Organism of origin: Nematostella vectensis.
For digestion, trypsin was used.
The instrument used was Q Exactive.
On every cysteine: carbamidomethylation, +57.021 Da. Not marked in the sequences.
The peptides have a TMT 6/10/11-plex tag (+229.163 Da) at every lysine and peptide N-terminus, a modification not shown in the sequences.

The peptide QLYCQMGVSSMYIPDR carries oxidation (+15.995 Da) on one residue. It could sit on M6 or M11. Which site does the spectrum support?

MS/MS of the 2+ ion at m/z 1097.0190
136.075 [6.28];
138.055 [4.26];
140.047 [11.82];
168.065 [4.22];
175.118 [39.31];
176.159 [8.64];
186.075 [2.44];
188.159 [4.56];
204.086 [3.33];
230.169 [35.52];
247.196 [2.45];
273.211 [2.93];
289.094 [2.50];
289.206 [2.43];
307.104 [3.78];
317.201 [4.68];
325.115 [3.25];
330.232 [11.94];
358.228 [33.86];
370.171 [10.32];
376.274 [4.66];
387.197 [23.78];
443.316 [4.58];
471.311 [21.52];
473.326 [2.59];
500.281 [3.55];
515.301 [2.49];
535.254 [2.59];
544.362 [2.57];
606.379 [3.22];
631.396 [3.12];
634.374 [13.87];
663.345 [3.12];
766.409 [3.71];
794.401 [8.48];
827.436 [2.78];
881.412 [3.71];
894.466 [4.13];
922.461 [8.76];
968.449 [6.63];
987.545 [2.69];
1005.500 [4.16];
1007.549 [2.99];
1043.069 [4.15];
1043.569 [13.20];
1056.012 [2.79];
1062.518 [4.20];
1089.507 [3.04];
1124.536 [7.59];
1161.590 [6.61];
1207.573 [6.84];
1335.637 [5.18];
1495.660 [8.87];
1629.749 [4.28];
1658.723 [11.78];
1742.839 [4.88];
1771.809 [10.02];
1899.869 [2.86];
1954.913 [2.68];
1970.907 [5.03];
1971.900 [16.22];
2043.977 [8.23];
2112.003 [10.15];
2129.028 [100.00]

The position is M6, as in QLYCQM[Oxidation]GVSSMYIPDR. y7 at 881.412, y8 at 968.449 and y10 at 1124.536 can be matched with the modification on M6, but not with it on M11.

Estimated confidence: confident
Peaks accounted for:
m/z 136.075: imm(Y)
m/z 175.118: y1
m/z 230.169: whole tag
m/z 330.232: a1
m/z 358.228: b1
m/z 370.171: y3-NH3
m/z 387.197: y3
m/z 443.316: a2
m/z 471.311: b2
m/z 500.281: y4
m/z 606.379: a3
m/z 634.374: b3
m/z 663.345: y5
m/z 766.409: a4
m/z 794.401: b4
m/z 881.412: y7
m/z 894.466: a5
m/z 922.461: b5
m/z 968.449: y8
m/z 1005.500: b6-CH4SO
m/z 1062.518: b7-CH4SO
m/z 1124.536: y10
m/z 1161.590: b8-CH4SO
m/z 1207.573: b8-H2O
m/z 1335.637: y12-CH4SO
m/z 1495.660: y13-CH4SO
m/z 1629.749: b12-CH4SO
m/z 1658.723: y14-CH4SO
m/z 1742.839: b13-CH4SO
m/z 1771.809: y15-CH4SO
m/z 1954.913: b15-CH4SO